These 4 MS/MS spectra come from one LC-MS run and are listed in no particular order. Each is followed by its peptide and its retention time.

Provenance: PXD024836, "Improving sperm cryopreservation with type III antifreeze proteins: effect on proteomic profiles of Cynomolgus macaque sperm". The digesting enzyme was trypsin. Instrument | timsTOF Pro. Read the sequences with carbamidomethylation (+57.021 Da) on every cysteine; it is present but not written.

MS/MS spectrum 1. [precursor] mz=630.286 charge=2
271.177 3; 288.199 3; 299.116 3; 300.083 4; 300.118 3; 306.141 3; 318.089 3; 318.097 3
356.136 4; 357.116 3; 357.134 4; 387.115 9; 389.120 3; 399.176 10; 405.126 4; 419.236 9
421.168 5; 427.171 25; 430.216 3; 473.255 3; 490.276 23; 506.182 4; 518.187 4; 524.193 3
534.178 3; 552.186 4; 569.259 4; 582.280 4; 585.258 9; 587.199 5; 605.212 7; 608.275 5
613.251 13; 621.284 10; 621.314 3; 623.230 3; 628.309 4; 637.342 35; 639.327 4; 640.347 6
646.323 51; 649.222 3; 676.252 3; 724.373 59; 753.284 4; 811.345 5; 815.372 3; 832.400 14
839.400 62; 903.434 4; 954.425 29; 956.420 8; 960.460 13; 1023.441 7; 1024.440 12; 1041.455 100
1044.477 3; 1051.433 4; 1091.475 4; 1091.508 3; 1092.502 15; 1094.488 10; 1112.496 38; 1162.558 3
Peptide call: [-17.0265]-QGMGAWPTWSR - highly likely, 90%
Assigned peaks: 646.323 [y5]; 832.400 [y6]; 960.460 [y8]; 621.284 [p-H2O²⁺]; 903.434 [y7]; 628.309 [y5-H2O]; 1091.508 [y9]; 357.116 [b4]; 815.372 [y6-NH3]; 430.216 [y3-H2O]
RT (min): 39.3

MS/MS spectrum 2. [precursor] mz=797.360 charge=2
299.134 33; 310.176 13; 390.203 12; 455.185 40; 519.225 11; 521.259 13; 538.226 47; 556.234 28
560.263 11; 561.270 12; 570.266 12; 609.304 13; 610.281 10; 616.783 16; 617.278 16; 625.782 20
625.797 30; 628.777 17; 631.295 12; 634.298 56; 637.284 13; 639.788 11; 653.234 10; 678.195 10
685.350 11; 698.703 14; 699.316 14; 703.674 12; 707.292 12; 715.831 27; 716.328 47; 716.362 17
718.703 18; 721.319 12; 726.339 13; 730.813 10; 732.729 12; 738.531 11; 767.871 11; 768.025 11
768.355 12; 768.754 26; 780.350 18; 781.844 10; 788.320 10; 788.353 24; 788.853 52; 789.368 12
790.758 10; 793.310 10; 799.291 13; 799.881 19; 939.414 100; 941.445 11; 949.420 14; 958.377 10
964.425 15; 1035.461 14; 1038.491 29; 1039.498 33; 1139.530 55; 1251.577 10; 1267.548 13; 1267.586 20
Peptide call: YYQTVGNHASYYK - almost certain, 99%
Assigned peaks: 939.414 [y8]; 634.298 [y11²⁺]; 1139.530 [y10]; 788.853 [p-NH3²⁺]; 716.328 [y12²⁺+i]; 538.226 [b4-H2O]; 455.185 [b3]; 1039.498 [y9+i]; 299.134 [a2]; 1038.491 [y9]; 556.234 [b4]; 715.831 [y12²⁺]; 788.353 [p-H2O²⁺]; 1267.586 [y11]; 625.782 [y11-NH3²⁺]; 310.176 [y2]; 637.284 [b5-H2O]; 631.295 [y5]; 768.355 [y6]; 561.270 [y10-H2O²⁺]; 570.266 [y10²⁺]; 560.263 [y4]
RT (min): 9.0

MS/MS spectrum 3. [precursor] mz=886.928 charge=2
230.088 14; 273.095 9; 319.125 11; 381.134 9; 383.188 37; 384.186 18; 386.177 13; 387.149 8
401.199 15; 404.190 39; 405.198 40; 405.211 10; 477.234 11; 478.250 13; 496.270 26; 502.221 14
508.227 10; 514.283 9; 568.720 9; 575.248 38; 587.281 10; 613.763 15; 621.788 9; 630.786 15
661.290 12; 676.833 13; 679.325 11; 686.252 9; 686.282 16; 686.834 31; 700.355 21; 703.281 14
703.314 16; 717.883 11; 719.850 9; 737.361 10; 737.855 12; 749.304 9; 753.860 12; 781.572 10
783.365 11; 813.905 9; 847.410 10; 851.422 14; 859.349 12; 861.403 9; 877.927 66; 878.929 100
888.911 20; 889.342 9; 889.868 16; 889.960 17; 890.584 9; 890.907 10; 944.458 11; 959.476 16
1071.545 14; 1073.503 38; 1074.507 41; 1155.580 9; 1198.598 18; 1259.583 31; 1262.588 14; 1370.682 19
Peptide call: EGLTIWNQKQGNPCK - almost certain, 99%
Assigned peaks: 877.927 [p-H2O²⁺]; 1074.507 [y9+i]; 404.190 [y3]; 575.248 [y5]; 1073.503 [y9]; 383.188 [b4-H2O]; 686.834 [y11²⁺]; 1259.583 [y10]; 496.270 [b5-H2O]; 700.355 [b6]; 1198.598 [b10]; 703.314 [y6]; 959.476 [y8]; 686.282 [y6-NH3]; 401.199 [b4]; 676.833 [b12-NH3²⁺]; 737.361 [y12²⁺]; 514.283 [b5]; 621.788 [y10-NH3²⁺]; 813.905 [y14-NH3²⁺]
RT (min): 33.4

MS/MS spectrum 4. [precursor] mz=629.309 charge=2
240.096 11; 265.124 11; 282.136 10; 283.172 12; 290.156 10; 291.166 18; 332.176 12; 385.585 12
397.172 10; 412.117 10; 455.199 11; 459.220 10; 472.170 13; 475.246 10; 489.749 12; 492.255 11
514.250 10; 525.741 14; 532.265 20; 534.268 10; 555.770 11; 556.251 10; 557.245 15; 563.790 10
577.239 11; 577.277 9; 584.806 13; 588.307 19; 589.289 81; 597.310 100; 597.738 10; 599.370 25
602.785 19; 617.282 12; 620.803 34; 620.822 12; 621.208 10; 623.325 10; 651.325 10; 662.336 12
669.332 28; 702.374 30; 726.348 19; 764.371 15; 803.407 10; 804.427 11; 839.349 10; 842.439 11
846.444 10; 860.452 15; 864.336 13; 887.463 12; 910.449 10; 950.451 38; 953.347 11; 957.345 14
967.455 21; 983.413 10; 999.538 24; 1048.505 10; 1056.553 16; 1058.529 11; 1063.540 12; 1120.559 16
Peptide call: HGLM[+15.9949]TLGPSGSGK - almost certain, 99%
Assigned peaks: 597.310 [p-CH4SO²⁺]; 589.289 [y7]; 950.451 [y10]; 620.803 [p-NH3²⁺]; 702.374 [y8]; 669.332 [b6]; 999.538 [y11-CH4SO]; 967.455 [b10]; 532.265 [y6]; 726.348 [b7]; 291.166 [y3]; 1120.559 [y12]; 1056.553 [y12-CH4SO]; 1063.540 [y11]; 455.199 [b4]; 492.255 [b5-CH4SO]; 910.449 [b9]; 846.444 [b9-CH4SO]; 803.407 [y9]; 556.251 [b5]; 290.156 [b3-H2O]; 514.250 [y6-H2O]; 651.325 [b6-H2O]
RT (min): 6.6